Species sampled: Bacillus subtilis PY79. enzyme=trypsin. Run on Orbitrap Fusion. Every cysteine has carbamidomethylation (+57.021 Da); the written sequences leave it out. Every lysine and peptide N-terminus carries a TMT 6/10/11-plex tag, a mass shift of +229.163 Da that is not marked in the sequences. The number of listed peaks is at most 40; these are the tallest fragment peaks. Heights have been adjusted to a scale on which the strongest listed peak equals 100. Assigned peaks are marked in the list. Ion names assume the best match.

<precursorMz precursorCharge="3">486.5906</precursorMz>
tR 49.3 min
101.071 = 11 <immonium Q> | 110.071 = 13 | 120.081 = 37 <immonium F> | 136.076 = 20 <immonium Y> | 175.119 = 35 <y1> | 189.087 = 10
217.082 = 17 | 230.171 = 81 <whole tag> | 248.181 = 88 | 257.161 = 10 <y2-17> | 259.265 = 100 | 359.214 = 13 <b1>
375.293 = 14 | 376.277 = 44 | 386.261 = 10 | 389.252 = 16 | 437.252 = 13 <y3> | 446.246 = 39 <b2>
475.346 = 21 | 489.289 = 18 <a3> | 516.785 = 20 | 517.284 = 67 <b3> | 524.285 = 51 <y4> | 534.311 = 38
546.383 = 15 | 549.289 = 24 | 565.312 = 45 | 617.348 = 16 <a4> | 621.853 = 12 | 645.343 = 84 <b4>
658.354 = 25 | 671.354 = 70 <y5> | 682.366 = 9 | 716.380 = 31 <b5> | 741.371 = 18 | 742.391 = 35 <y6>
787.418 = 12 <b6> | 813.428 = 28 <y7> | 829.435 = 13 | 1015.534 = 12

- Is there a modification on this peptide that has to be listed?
  Modifications to report: none.

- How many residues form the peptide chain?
  11 residues in total.

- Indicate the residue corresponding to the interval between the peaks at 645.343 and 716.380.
  The residue mass of alanine (A) is 71.037, which matches the gap of 71.037.

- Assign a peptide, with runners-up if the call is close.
  ESAQAAFSYVR
Confidence: 0.99

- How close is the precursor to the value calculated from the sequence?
  The theoretical value, m/z 486.5911, yields a relative error of -0.9 ppm.

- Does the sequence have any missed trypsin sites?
  There are none.

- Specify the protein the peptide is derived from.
  Lon protease 1 (lon1, P37945), residues 634 to 644.